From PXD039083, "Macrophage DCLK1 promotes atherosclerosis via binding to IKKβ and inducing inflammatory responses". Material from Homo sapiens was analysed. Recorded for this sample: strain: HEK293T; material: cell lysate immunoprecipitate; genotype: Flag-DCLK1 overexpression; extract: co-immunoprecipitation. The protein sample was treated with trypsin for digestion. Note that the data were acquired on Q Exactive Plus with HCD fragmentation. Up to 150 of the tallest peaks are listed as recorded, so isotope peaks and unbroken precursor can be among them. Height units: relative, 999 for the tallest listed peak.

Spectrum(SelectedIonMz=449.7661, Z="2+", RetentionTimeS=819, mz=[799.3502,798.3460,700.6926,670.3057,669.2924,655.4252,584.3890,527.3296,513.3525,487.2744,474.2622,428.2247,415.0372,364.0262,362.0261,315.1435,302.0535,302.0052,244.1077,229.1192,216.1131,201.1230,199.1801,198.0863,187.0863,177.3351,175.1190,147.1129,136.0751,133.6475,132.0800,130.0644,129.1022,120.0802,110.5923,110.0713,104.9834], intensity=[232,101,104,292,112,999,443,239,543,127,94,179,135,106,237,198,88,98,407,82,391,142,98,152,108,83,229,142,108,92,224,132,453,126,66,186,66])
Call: GWAAPIRK
Match probability: 0.98
Chemical formula: C42H67N13O9 | Error: -0.9 ppm | Matched intensity: 47% | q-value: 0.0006 | Taxon: Homo sapiens | Measured neutral mass: 897.518 Da | Stretches of unproven order: G1-W2, P5-R7
Peaks accounted for: 655.4252 y(6); 513.3525 y(4); 129.1022 y(1)-H2O; 584.3890 y(5); 244.1077 b(2); 216.1131 a(2); 315.1435 b(3); 147.1129 y(1)